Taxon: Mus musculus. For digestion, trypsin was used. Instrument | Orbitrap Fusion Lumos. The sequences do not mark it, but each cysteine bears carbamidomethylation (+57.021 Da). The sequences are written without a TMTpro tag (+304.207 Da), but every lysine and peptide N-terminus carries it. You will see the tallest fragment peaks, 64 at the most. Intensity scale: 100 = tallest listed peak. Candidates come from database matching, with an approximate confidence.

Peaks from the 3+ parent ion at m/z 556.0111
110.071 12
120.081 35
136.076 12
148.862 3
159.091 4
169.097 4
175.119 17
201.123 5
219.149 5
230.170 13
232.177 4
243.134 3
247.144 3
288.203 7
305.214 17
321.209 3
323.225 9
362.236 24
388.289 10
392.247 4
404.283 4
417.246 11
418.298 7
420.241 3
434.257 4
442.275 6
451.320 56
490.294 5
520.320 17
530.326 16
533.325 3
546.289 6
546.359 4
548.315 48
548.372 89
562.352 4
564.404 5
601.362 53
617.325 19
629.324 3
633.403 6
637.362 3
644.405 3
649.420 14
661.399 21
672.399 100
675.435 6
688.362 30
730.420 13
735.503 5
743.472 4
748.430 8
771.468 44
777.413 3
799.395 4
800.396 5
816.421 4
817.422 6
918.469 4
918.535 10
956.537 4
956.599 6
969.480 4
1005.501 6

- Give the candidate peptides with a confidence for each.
  GPAAAVFVTPK
P(correct): 99%

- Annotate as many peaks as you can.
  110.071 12 unassigned
120.081 35 Imm-F
136.076 12 unassigned
148.862 3 unassigned
159.091 4 unassigned
169.097 4 internal PA
175.119 17 unassigned
201.123 5 internal VT
219.149 5 internal VF-CO
230.170 13 unassigned
232.177 4 unassigned
243.134 3 unassigned
247.144 3 internal VF
288.203 7 unassigned
305.214 17 tag ion
321.209 3 unassigned
323.225 9 unassigned
362.236 24 b1
388.289 10 unassigned
392.247 4 unassigned
404.283 4 unassigned
417.246 11 internal AVFV
418.298 7 unassigned
420.241 3 unassigned
434.257 4 unassigned
442.275 6 unassigned
451.320 56 y1
490.294 5 unassigned
520.320 17 unassigned
530.326 16 b3
533.325 3 unassigned
546.289 6 unassigned
546.359 4 unassigned
548.315 48 unassigned
548.372 89 y2
562.352 4 unassigned
564.404 5 unassigned
601.362 53 b4
617.325 19 unassigned
629.324 3 unassigned
633.403 6 unassigned
637.362 3 unassigned
644.405 3 a5
649.420 14 y3
661.399 21 unassigned
672.399 100 b5
675.435 6 unassigned
688.362 30 unassigned
730.420 13 unassigned
735.503 5 unassigned
743.472 4 a6
748.430 8 unassigned
771.468 44 b6
777.413 3 unassigned
799.395 4 unassigned
800.396 5 unassigned
816.421 4 unassigned
817.422 6 unassigned
918.469 4 unassigned
918.535 10 b7
956.537 4 unassigned
956.599 6 unassigned
969.480 4 unassigned
1005.501 6 unassigned

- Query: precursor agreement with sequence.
  Error in ppm: +0.2 (calculated m/z 556.0110).